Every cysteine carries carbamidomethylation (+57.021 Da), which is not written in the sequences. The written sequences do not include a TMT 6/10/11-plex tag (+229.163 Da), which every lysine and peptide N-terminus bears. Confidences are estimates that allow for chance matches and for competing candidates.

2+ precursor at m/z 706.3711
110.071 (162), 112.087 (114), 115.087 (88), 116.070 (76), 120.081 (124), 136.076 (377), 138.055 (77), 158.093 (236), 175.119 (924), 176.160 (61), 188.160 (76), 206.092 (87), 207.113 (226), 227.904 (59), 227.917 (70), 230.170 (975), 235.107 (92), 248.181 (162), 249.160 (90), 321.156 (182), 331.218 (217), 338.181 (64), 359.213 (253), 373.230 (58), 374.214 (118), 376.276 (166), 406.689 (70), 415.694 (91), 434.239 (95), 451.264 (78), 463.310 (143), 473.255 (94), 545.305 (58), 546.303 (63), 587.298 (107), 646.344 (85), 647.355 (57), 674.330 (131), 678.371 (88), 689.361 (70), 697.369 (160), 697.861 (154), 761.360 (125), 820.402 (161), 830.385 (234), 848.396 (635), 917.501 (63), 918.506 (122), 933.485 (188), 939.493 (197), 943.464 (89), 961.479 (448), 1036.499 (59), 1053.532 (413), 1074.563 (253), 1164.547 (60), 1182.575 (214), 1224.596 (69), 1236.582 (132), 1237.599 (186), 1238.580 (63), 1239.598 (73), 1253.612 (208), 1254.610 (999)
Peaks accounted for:
m/z 175.119: y1
m/z 338.181: y2
m/z 451.264: y3
m/z 939.493: y9
m/z 1053.532: y10
m/z 359.213: b1
m/z 473.255: b2
m/z 587.298: b4
m/z 674.330: b5
m/z 761.360: b6
m/z 848.396: b7
m/z 961.479: b8
m/z 1074.563: b9
m/z 158.093: y1-NH3
m/z 321.156: y2-NH3
m/z 434.239: y3-NH3
m/z 1036.499: y10-NH3
m/z 830.385: b7-H2O
m/z 943.464: b8-H2O
m/z 331.218: a1
m/z 820.402: a7
m/z 933.485: a8
m/z 697.369: parent-H2O²⁺
m/z 697.861: parent-NH3²⁺
m/z 112.087: imm. R-NH3
m/z 136.076: imm. Y
m/z 230.170: whole tag
ID: ENGGSSSILYR
P(correct): 99%
Modified residues: only the fixed ones
Elemental formula: C57[13C]4H99N16[15N]O21
Precursor error: -2.1 ppm
Explained intensity: 60%
Bond coverage: 9 of 10
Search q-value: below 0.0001
Protein: Beta-2-syntrophin (SNTB2, Q13425)

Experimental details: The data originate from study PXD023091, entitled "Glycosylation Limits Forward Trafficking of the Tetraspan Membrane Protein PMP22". The sample material stems from Homo sapiens. Recorded for this sample: strain: HEK293; material: cell lysate; treatment: anti-myc co-immunoprecipitation (PMP22 bait); extract: anti-myc immunoprecipitate; method: TMT 6-plex, MudPIT LC-MS/MS. Proteolysis: trypsin. Tandem mass spectra were obtained by HCD.